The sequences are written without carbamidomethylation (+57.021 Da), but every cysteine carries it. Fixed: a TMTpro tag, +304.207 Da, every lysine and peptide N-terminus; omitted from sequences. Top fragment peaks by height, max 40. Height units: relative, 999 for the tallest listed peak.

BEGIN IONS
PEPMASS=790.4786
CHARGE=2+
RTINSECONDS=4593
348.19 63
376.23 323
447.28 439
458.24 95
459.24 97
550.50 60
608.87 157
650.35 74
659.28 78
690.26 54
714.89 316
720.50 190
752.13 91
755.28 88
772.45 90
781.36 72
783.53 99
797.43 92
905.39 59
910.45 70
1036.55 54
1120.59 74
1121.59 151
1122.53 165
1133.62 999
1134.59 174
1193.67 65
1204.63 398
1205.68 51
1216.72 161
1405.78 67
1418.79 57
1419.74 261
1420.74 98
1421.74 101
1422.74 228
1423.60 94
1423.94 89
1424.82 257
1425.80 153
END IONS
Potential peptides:
  AAPGPVPVAELVR | 0.98
Chemical formula: C66[13C]7H123N17[15N]2O19; Theoretical neutral mass: 1578.9418 Da; Cleavages seen: 6 of 12; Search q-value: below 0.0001; Organism: Streptomyces formicae; Residues whose order the peaks leave open: G4-V6, P7-E10, L11-V12
Identified fragments:
| m/z | ion |
|---|---|
| 783.53 | y7 |
| 1036.55 | y10 |
| 1133.62 | y11 |
| 1204.63 | y12 |
| 376.23 | b1 |
| 447.28 | b2 |
| 797.43 | b6 |
| 1193.67 | b10 |
| 1405.78 | b12 |
| 348.19 | a1 |
| 781.36 | p-18(2+) |
| 1134.59 | y11 M+1 |
| 1205.68 | y12 M+1 |

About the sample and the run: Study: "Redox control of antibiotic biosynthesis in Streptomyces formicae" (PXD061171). The material is from Streptomyces formicae. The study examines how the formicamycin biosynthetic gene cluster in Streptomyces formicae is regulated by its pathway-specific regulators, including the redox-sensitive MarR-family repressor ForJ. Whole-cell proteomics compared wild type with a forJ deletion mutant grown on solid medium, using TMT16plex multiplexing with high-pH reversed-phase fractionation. Conditions of this sample: material: whole-cell biomass; medium: SFM agar; time: 5 days growth. Proteolytic enzyme: trypsin. Instrument: Orbitrap Eclipse (fragmentation by CID). MS2 resolution: low (0.5 m/z tolerance).